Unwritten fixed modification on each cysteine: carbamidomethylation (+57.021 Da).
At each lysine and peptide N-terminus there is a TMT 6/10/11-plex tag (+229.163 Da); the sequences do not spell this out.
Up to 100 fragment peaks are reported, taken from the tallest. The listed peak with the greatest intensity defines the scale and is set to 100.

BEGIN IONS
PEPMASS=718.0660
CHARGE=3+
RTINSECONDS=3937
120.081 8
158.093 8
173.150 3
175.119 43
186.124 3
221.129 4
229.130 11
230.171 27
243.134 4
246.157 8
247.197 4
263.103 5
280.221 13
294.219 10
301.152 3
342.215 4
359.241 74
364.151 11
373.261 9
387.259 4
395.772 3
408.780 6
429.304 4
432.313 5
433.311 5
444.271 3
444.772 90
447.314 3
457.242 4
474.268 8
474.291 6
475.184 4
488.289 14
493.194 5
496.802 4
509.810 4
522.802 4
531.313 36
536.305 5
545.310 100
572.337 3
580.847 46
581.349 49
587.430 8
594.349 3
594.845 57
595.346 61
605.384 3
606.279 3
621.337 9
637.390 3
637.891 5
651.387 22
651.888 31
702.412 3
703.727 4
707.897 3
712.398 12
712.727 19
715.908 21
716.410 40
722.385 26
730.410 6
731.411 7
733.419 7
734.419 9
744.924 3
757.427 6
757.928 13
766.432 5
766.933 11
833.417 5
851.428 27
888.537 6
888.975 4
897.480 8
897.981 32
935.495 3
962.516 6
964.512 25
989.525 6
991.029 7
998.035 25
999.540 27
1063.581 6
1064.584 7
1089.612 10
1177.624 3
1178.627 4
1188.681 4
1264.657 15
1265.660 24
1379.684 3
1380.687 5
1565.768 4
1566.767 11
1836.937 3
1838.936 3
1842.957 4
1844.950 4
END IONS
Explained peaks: 175.119 [y1 +R], 246.157 [y2 +A], 359.241 [y3 +I], 474.268 [y4 +D], 621.337 [y5 +F], 722.385 [y6 +T], 851.428 [y7 +E], 964.512 [y8 +I], 1063.581 [y9 +V], 1177.624 [y10 +N], 1264.657 [y11 +S], 1379.684 [y12 +D], 1565.768 [y13 +W], 587.430 [b1 +K], 294.219 [b1^2], 387.259 [b2^2 +W], 888.537 [b3 +D], 444.772 [b3^2], 488.289 [b4^2 +S], 1089.612 [b5 +N], 545.310 [b5^2], 1188.681 [b6 +V], 594.845 [b6^2], 651.387 [b7^2 +I], 715.908 [b8^2 +E], 766.432 [b9^2 +T], 897.480 [b11^2 +FD], 158.093 [y1-NH3], 229.130 [y2-NH3], 342.215 [y3-NH3], 457.242 [y4-NH3], 833.417 [y7-H2O], 536.305 [b5-H2O^2], 757.427 [b9-H2O^2], 888.975 [b11-NH3^2], 712.398 [p-NH3^3], 243.134 [internal IE], 263.103 [internal FD], 301.152 [internal SNV], 364.151 [internal TFD], 493.194 [internal ETFD], 120.081 [Imm-F], 230.171 [tag ion], 595.346 [b6^2 isotope], 651.888 [b7^2 isotope], 712.727 [p-NH3^3 isotope], 1064.584 [y9 isotope], 1178.627 [y10 isotope]
Suggested sequence: KWDSNVIETFDIAR
How sure: confident, 99%
Modifications: only the fixed ones
Calculated monoisotopic mass: 2151.1730 Da
Mass error: +1.5 ppm
Intensity explained: 63%
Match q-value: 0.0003
Source protein: START domain-containing protein 10 (Stard10, Q9JMD3)
Neutral mass: 2151.176 Da
Order taken from the database: none

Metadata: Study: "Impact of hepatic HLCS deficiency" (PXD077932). The sample material stems from Mus musculus. Study of how liver-specific loss of the biotin ligase Hlcs, which removes all biotin-dependent carboxylation, changes the liver proteome. Livers of 24 h fasted Hlcs floxed mice injected with eGFP (control) or iCre virus were pooled in one TMT 10-plex set and fractionated into 24 fractions. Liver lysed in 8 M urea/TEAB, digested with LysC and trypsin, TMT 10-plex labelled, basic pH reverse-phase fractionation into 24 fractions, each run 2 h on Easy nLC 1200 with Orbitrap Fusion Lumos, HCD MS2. Conditions of this sample: run type: fraction series; material: liver; genotype: Hlcs floxed; time: 24 h fasted; tmt mix: eGFP-injected control and iCre-injected Hlcs liver knockout; fraction: 9. The sample was digested using trypsin. The fragmentation method was HCD, and the measurements were made on Orbitrap Fusion Lumos.